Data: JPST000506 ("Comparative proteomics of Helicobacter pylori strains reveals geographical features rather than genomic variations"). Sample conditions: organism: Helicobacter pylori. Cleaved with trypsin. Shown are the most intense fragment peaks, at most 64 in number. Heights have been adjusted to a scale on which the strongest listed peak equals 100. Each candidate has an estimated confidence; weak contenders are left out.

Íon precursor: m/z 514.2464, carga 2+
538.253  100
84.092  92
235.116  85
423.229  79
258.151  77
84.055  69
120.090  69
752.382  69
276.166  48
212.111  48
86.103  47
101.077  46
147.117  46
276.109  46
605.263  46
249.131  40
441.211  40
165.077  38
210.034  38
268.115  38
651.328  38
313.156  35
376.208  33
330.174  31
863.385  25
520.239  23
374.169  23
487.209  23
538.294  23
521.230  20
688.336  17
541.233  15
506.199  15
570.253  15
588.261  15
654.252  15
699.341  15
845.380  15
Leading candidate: M[+15.9949]QTIDFEK
Certainty: 0.99
Runners-up: none in contention
Monoisotopic mass: 1026.4692 Da | Precursor mass error: +8.8 ppm | Share of listed intensity explained: 25% | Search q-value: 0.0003 | Organism: Helicobacter pylori | Measured neutral mass: 1026.478 Da | Order taken from the database: M1-Q2, F6-K8
Fragment assignments:
538.253  100 y4+
84.092  92 none
235.116  85 none
423.229  79 y3+
258.151  77 none
84.055  69 none
120.090  69 none
752.382  69 y6+
276.166  48 none
212.111  48 none
86.103  47 none
101.077  46 none
147.117  46 none
276.109  46 none
605.263  46 b5+
249.131  40 none
441.211  40 none
165.077  38 none
210.034  38 none
268.115  38 none
651.328  38 y5+
313.156  35 none
376.208  33 none
330.174  31 none
863.385  25 none
520.239  23 y4-H2O+
374.169  23 none
487.209  23 none
538.294  23 none
521.230  20 y4-NH3+
688.336  17 b6-CH4SO+
541.233  15 none
506.199  15 none
570.253  15 none
588.261  15 none
654.252  15 none
699.341  15 none
845.380  15 none